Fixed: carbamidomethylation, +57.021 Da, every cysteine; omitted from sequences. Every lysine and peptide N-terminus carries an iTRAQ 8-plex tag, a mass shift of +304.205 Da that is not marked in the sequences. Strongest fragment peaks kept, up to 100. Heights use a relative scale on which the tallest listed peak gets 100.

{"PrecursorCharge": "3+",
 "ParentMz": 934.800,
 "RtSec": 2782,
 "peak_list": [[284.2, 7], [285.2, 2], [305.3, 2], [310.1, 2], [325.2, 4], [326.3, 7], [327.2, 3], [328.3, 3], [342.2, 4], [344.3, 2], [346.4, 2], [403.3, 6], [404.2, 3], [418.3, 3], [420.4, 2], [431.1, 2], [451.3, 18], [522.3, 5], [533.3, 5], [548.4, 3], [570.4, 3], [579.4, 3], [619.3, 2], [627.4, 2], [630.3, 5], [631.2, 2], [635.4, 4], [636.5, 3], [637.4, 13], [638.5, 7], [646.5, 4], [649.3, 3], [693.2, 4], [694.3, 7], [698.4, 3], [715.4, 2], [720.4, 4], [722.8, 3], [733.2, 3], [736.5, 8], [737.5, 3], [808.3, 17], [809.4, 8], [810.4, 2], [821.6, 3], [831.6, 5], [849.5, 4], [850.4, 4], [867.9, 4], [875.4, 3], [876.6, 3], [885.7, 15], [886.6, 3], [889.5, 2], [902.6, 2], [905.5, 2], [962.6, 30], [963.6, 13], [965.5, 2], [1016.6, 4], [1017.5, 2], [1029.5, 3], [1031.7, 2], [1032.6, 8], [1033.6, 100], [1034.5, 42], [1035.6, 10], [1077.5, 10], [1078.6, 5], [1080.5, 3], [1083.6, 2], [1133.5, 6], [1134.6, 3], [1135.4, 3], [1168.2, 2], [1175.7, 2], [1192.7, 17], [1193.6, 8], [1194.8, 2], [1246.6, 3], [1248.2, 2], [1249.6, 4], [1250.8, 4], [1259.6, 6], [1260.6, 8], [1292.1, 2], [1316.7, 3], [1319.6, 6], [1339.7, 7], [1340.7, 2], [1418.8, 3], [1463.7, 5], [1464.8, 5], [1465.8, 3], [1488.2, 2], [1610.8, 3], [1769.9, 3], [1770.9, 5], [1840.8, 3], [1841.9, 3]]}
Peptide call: ENTAEALPEGFFDDPEVDAK - 99%
Mods: only the fixed ones | Intensity explained: 55% | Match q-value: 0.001 | Observed mass: 2801.378 Da | Residues the ladder does not order: E1-N2, A6-L7, P8-E9, P15-E16
Marked peaks:
- y1, 451.3
- y2, 522.3
- b2, 548.4
- y3, 637.4
- b3, 649.3
- b4, 720.4
- y4, 736.5
- y4 iso1, 737.5
- b5, 849.5
- y13²⁺, 885.7
- y6, 962.6
- y6 iso1, 963.6
- b7, 1033.6
- b7 iso1, 1034.5
- y7 or y17²⁺, 1077.5
- b17²⁺, 1083.6
- y8, 1192.7
- y8 iso1, 1193.6
- b9, 1259.6
- b10, 1316.7
- y9, 1339.7
- y9 iso1, 1340.7
- b11, 1463.7
- b11 iso1, 1464.8
- b12, 1610.8
- y13, 1769.9
- b14, 1840.8
- b14 iso1, 1841.9

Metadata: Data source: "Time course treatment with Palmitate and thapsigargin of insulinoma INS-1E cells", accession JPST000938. Species: Rattus rattus. The sample: material: INS-1E insulinoma cells; strain: INS-1E. Protease used: trypsin. Fragmentation by CID; spectra measured on LTQ Orbitrap Velos. Fragments were measured at unit resolution, so match them within 0.5 m/z.